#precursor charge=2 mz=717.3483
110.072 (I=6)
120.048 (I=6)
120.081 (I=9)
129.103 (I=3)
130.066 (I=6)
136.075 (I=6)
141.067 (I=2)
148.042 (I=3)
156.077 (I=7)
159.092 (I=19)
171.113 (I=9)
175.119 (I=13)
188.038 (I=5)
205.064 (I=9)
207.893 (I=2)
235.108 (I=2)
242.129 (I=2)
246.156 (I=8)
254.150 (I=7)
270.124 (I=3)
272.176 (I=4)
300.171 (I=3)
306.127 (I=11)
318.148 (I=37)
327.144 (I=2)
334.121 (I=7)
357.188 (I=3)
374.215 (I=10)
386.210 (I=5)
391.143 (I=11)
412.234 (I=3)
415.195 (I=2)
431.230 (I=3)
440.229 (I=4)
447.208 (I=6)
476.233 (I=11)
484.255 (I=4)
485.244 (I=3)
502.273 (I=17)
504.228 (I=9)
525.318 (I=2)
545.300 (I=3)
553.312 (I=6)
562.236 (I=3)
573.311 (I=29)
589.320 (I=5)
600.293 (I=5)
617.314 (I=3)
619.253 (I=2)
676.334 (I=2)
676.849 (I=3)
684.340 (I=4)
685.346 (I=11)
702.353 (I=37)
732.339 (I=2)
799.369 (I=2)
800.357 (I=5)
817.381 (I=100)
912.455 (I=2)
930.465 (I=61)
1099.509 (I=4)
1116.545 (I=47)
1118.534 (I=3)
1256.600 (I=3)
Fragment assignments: 175.119 y(1) +R | 246.156 y(2) +A | 374.215 y(3) +Q | 502.273 y(4) +Q | 573.311 y(5) +A | 702.353 y(6) +E | 817.381 y(7) +D | 930.465 y(8) +L | 1116.545 y(9) +W | 171.113 b(2) +LG | 318.148 b(3) +M[Oxidation] | 504.228 b(4) +W | 617.314 b(5) +L | 732.339 b(6) +D | 357.188 y(3)-NH3 | 485.244 y(4)-NH3 | 684.340 y(6)-H2O | 799.369 y(7)-H2O | 800.357 y(7)-NH3 | 912.455 y(8)-H2O | 1099.509 y(9)-NH3 | 1256.600 y(11)-CH4SO | 254.150 b(3)-CH4SO | 440.229 b(4)-CH4SO | 553.312 b(5)-CH4SO | 476.233 a(4) | 589.320 a(5) | 685.346 p-CH4SO++ | 205.064 int GM[Oxidation] | 272.176 int WL-CO | 300.171 int WL | 306.127 int M[Oxidation]W-CO | 334.121 int M[Oxidation]W | 391.143 int GM[Oxidation]W | 415.195 int WLD | 447.208 int M[Oxidation]WL | 562.236 int M[Oxidation]WLD | 159.092 imm. W
Shortlist:
  LGM[Oxidation]WLDEAQQAR (prob. 0.99)
Mods: oxidation on M3 | Theoretical neutral mass: 1432.6769 Da | Matched intensity: 84% | Backbone bonds with an ion: 10 of 11

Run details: Cleaved with trypsin. Which instrument and fragmentation? Q Exactive and HCD.